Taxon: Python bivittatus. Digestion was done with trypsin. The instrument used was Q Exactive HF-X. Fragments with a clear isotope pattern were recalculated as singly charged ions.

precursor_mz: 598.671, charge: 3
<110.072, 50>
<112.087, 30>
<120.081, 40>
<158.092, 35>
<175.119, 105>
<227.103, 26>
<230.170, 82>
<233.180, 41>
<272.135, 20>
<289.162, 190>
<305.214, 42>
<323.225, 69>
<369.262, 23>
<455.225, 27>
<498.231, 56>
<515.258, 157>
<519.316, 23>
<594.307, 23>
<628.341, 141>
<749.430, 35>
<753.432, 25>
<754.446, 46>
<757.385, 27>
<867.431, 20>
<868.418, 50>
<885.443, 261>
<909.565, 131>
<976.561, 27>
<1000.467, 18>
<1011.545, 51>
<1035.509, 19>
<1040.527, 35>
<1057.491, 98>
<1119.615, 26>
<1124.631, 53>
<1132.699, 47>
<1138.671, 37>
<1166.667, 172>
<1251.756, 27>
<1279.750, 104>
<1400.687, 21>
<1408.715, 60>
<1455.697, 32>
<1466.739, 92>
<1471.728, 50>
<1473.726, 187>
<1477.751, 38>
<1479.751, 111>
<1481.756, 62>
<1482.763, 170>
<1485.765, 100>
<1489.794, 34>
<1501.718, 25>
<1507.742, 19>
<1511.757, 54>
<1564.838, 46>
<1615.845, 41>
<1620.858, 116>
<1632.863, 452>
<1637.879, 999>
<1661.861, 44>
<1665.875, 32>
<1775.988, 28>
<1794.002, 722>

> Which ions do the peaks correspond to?
y1 +R at 175.119, y3 +GG at 289.162, y5 +PE at 515.258, y6 +L at 628.341, y7 +E at 757.385, y8 +Q at 885.443, y9 +D at 1000.467, y10 +G at 1057.491, b1++ +(tmtpro)-K(tmtpro) at 369.262, b3 +GD at 909.565, b4++ +Q at 519.316, b5 +E at 1166.667, b6 +L at 1279.750, b8++ +PE at 753.432, y1-NH3 at 158.092, y3-NH3 at 272.135, y5-NH3 at 498.231, y8-H2O at 867.431, y8-NH3 at 868.418, a5 at 1138.671, a6 at 1251.756, prec at 1794.002, immonium R-NH3 at 112.087, intact tag at 305.214

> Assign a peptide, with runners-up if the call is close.
(tmtpro)-K(tmtpro)GDQELPEGGR
Reliability: 99%
Could also be: none close

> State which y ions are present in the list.
y1, y3, y5, y6, y7, y8, y9 and y10.